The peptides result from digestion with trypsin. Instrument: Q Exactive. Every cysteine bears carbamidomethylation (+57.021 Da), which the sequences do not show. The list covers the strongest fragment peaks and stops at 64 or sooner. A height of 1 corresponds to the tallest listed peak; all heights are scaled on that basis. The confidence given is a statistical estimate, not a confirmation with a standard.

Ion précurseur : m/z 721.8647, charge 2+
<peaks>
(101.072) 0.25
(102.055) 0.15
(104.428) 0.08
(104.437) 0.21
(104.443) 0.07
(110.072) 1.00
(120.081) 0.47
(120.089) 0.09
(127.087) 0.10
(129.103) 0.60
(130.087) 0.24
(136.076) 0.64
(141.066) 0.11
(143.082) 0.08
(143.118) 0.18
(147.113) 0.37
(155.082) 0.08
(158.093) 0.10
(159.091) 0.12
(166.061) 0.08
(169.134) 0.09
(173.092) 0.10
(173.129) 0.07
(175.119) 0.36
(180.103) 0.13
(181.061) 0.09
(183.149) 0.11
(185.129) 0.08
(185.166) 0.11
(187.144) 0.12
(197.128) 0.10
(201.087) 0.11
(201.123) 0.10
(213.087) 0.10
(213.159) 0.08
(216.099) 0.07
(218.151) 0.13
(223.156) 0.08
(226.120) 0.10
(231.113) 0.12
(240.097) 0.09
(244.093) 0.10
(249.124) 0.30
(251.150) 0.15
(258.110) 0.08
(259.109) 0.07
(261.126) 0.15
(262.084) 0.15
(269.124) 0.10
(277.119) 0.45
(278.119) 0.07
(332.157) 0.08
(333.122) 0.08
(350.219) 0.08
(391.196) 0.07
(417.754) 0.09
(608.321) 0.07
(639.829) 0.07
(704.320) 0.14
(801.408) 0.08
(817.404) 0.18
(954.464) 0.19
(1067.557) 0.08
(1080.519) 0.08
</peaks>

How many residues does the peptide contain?
The peptide is 12 residues long.

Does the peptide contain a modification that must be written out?
No reportable modification.

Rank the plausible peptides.
EFVLHLNDEQAK 99%

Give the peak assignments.
147.11,y1
218.15,y2
704.32,y6
817.40,y7
954.46,y8
1067.56,y9
277.12,b2
129.10,y1-18
130.09,y1-17
201.12,y2-17
259.11,b2-18
608.32,b5-18
102.06,a1
249.12,a2
350.22,internal VLH
101.07,imm Q
110.07,imm H
120.08,imm F